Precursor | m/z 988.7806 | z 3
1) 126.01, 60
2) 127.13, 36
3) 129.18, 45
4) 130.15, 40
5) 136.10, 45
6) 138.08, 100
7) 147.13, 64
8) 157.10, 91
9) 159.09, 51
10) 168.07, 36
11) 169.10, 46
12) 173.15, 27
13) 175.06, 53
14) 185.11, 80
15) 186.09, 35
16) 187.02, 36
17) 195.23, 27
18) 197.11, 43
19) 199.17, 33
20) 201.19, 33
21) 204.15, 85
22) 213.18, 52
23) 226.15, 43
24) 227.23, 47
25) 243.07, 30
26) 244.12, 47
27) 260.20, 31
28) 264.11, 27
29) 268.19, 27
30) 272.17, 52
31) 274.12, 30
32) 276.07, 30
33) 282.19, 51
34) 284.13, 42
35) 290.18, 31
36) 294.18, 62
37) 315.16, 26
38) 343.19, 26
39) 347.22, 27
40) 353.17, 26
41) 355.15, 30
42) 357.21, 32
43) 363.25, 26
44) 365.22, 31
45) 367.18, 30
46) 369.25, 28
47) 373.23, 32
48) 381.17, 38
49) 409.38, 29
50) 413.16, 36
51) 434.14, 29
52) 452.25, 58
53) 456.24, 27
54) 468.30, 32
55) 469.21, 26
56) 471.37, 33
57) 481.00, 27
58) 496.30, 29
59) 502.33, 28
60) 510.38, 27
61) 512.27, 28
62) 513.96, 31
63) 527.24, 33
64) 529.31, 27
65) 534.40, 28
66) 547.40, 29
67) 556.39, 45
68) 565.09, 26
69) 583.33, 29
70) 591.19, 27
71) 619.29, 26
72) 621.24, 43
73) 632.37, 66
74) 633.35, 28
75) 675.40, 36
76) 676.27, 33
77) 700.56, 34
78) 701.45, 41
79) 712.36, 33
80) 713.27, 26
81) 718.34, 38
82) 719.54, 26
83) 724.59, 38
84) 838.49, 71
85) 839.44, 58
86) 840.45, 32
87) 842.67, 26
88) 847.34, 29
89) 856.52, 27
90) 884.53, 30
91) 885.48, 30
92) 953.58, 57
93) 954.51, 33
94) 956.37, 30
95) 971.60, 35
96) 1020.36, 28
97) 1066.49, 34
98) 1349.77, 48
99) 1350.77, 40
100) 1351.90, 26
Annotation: 147.13 -> y1 | 260.20 -> y2 | 268.19 -> y5^2 | 632.37 -> y6 | 718.34 -> y21^3 | 185.11 -> b2 | 282.19 -> b3 | 381.17 -> b4 | 452.25 -> b5 | 583.33 -> b6 | 712.36 -> b7 | 884.53 -> b9 | 343.19 -> y3-H2O | 264.11 -> b3-H2O | 363.25 -> b4-H2O | 157.10 -> a2 | 838.49 -> y8-H3PO4 or y24^3 | 956.37 -> parent-H3PO4^3 | 633.35 -> y6 iso1
Candidates, best first:
- SPPVAMETASTGM[+15.9949]AAVPDALDHS[+79.9663]PSSTLK, 75%
- SPPVAMETASTGM[+15.9949]AAVPDALDHSPSST[+79.9663]LK, 10%
- SPPVAMETASTGM[+15.9949]AAVPDALDHSPS[+79.9663]STLK, 5%
Same sequence; the site is what is uncertain.
Organism: Mus musculus
Neutral mass: 2963.320 Da

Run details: The sample was obtained from Mus musculus. Mass spectrometer used: Orbitrap Fusion Lumos. The fragment scans are low resolution (about ±0.5 m/z).